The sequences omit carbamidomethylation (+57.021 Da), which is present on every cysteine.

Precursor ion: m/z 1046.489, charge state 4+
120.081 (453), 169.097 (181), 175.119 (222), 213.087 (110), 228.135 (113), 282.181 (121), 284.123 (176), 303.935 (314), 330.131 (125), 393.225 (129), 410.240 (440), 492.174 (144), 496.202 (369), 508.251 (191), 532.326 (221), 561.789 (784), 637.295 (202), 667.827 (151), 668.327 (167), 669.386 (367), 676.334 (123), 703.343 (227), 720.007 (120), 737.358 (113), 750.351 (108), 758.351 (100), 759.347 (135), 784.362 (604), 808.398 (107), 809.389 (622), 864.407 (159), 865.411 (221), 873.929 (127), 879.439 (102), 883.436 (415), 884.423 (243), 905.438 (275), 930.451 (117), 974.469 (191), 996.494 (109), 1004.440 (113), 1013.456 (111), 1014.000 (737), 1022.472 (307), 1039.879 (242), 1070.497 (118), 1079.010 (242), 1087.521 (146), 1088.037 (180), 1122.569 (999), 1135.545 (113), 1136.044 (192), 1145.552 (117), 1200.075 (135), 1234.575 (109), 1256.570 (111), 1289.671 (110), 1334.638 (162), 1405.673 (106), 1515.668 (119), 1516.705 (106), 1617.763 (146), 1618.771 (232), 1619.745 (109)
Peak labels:
120.081 → imm(F)
175.119 → y1
393.225 → y3
508.251 → y4
637.295 → y5
759.347 → b13 2+
784.362 → y6
883.436 → y7
974.469 → b8
1013.456 → b18-H2O 2+
1022.472 → b18 2+
1070.497 → y18 2+
1079.010 → b19 2+
1135.545 → b20 2+
1136.044 → b20 2+ M+1
1200.075 → b21 2+
Matches:
- EEPPHREVPESETPVDTNLIELDTNDDDIVFEDFAR (90%)
Chemical formula: C180H272N46O69; Monoisotopic mass: 4181.9189 Da; Backbone bonds with an ion: 12 of 35; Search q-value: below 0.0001; Residues the ladder does not order: E1-V8, P9-T13, P14-N18, L22-I29, F34-A35

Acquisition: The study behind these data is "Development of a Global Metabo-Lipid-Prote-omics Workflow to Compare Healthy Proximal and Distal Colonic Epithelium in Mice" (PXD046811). Organism(s): Mus musculus. Sample details: genotype: wild type; health: healthy. For digestion, trypsin was used. Acquisition details: instrument Q Exactive HF-X, fragmentation HCD.